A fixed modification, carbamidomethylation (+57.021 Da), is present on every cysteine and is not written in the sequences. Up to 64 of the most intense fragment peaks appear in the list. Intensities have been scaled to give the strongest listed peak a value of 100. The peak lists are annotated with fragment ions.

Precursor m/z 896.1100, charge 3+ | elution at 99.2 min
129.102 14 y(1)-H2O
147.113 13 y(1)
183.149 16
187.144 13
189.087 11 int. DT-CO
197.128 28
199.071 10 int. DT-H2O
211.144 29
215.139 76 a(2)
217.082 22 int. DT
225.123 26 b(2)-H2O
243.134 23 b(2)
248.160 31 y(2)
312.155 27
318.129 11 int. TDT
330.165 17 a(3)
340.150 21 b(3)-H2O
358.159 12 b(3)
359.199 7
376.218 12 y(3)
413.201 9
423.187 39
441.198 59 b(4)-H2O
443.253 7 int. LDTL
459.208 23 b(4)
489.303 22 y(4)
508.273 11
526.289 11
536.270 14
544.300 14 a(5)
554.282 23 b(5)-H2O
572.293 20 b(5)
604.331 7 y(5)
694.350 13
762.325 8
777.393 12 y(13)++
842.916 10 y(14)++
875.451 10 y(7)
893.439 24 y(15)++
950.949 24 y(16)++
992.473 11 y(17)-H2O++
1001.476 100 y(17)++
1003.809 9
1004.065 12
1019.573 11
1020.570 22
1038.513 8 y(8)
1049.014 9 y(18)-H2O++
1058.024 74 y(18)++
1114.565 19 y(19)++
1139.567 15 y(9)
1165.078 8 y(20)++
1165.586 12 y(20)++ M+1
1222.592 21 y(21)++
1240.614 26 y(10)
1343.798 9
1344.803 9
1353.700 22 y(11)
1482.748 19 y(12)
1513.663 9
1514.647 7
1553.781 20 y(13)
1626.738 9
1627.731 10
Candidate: ELDTLITDTMAELTTYRDDIQTK
ID confidence: near certain, 99%
Close rivals: nothing close
Modified residues: none | Molecular formula: C114H188N28O44S | Share of listed intensity explained: 73% | Bond coverage: 20 of 22 | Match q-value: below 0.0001 | Taxon: Dicentrarchus labrax | Neutral mass: 2685.308 Da

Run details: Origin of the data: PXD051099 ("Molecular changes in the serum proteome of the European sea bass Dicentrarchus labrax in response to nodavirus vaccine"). Sample from Dicentrarchus labrax. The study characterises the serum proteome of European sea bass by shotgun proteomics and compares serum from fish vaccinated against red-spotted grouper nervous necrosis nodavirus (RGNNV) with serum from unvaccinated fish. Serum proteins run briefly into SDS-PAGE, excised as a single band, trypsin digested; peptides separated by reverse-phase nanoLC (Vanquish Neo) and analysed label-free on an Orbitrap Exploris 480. Conditions of this sample: material: blood serum. Enzyme used for proteolysis: trypsin. Instrument | Orbitrap Exploris 480.